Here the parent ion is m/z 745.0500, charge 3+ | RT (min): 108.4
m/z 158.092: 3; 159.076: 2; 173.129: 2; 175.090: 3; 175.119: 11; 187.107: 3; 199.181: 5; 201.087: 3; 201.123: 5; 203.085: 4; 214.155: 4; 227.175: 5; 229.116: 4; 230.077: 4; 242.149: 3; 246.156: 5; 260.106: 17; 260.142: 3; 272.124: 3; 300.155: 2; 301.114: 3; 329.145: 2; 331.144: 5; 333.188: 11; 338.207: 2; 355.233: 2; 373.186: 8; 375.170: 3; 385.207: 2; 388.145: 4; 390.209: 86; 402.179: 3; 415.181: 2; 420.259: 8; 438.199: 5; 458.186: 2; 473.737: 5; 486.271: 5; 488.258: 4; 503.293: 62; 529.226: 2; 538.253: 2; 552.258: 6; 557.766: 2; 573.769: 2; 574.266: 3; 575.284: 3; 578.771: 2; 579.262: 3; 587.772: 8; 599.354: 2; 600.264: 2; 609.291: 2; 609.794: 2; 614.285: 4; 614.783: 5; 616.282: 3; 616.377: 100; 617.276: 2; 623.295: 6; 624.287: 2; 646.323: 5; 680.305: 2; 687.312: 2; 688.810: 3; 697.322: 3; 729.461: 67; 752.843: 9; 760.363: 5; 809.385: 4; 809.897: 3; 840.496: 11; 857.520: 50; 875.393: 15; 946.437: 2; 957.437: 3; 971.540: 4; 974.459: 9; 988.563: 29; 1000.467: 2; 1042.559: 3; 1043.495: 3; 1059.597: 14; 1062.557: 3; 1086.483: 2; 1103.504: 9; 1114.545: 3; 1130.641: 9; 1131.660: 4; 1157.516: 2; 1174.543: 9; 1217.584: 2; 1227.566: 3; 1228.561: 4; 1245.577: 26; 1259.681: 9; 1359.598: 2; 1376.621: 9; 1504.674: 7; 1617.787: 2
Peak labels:
* 175.12 = y1
* 246.16 = y2
* 333.19 = y3
* 390.21 = y4
* 503.29 = y5
* 616.38 = y6
* 729.46 = y7
* 857.52 = y8
* 988.56 = y9
* 1059.60 = y10
* 1130.64 = y11
* 1259.68 = y12
* 260.14 = b2
* 375.17 = b3
* 488.26 = b4
* 575.28 = b5
* 646.32 = b6
* 760.36 = b7
* 875.39 = b8
* 438.20 = b8(2+)
* 974.46 = b9
* 1103.50 = b10
* 552.26 = b10(2+)
* 1174.54 = b11
* 587.77 = b11(2+)
* 1245.58 = b12
* 623.30 = b12(2+)
* 1376.62 = b13
* 688.81 = b13(2+)
* 1504.67 = b14
* 752.84 = b14(2+)
* 809.39 = b15(2+)
* 158.09 = y1-NH3
* 373.19 = y4-NH3
* 486.27 = y5-NH3
* 599.35 = y6-NH3
* 840.50 = y8-NH3
* 420.26 = y8-H2O(2+)
* 971.54 = y9-NH3
* 957.44 = b9-NH3
* 1086.48 = b10-NH3
* 1157.52 = b11-NH3
* 578.77 = b11-H2O(2+)
* 579.26 = b11-NH3(2+)
* 1227.57 = b12-H2O
* 1228.56 = b12-NH3
* 614.29 = b12-H2O(2+)
* 614.78 = b12-NH3(2+)
* 1359.60 = b13-NH3
* 680.31 = b13-NH3(2+)
* 1217.58 = a12
* 159.08 = SA internal
* 173.13 = LS-CO internal
* 175.09 = AM-CO internal
* 199.18 = II-CO internal
* 201.09 = EA internal
* 201.12 = LS internal
* 203.09 = AM internal
* 214.16 = QI-CO internal
* 227.18 = II internal
* 229.12 = DL internal
* 230.08 = ND internal
* 242.15 = QI internal
* 260.11 = MQ internal
* 272.12 = EAA internal
* 300.16 = VEA internal
* 301.11 = AND internal
* 329.15 = NDV internal
* 331.14 = AMQ internal
* 355.23 = QII internal
* 388.15 = SAND internal
* 402.18 = AAMQ internal
* 415.18 = DVEA internal
* 458.19 = NDVE internal
Potential peptides:
  MKDLSANDVEAAMQIILGSAR, 0.98
Modified residues: none; Molecular formula: C93H161N27O32S2; Precursor error: +1.8 ppm; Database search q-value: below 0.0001; Protein: Large ribosomal subunit protein uL11 (rplK, A1B011); Position in protein: 122-142; Organism: Paracoccus denitrificans; Neutral mass: 2232.128 Da; Stretches of unproven order: M1-K2

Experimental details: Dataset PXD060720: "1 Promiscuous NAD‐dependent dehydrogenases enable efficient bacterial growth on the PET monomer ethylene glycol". Sample organism: Paracoccus denitrificans SD1. Recorded for this sample: material: cells. Proteolysis was carried out with trypsin. Acquisition details: instrument Orbitrap Exploris 480, fragmentation HCD.